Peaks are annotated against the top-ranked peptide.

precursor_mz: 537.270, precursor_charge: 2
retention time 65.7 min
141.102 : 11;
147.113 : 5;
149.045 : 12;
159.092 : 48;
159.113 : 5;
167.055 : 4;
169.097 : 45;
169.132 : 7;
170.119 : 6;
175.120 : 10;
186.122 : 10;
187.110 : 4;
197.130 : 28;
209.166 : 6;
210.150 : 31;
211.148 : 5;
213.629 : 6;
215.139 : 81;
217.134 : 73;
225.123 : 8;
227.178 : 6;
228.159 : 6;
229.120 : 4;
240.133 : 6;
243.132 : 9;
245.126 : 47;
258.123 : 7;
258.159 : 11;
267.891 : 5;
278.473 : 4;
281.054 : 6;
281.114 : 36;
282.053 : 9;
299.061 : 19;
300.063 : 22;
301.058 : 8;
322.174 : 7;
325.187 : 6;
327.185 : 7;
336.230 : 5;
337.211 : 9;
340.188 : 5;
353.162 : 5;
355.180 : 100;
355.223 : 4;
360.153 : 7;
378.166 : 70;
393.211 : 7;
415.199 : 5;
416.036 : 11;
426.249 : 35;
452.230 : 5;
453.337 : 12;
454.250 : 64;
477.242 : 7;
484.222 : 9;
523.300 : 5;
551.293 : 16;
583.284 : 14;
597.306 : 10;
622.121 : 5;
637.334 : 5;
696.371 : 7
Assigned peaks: 281.114 y2 +FD, 378.166 y3 +P, 477.242 y4 +V, 243.132 b2 +EI, 340.188 b3 +P, 597.306 b5 +AW, 696.371 b6 +V, 360.153 y3-18, 225.123 b2-18, 322.174 b3-18, 393.211 b4-18, 215.139 a2, 355.180 internal PAW, 454.250 internal PAWV, 159.092 immonium W
Candidates:
  EIPAWVPFD (very strong)
PTMs: none | Elemental formula: C53H72N10O14 | Calculated mass: 1072.5229 Da | Explained intensity: 44% | Bonds covered: 5 of 8 | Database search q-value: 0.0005 | Protein match: Zinc-alpha-2-glycoprotein (AZGP1, P25311) | Location: 150-158 | Taxon: Homo sapiens | Residues whose order the peaks leave open: E1-I2, A4-W5, F8-D9

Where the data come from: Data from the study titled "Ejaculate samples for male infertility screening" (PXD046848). Source species: Homo sapiens. Ejaculate split; centrifugation separated seminal plasma and PBS-washed spermatozoa. SDS lysis, 1D-gel concentration, in-gel trypsin digestion. Nano-LC (Ultimate 3000) on a Q Exactive HF Orbitrap, label-free shotgun. The sample: material: whole ejaculate; clinical group: healthy normozoospermic fertile. Proteolysis: trypsin. Acquisition instrument: Q Exactive HF.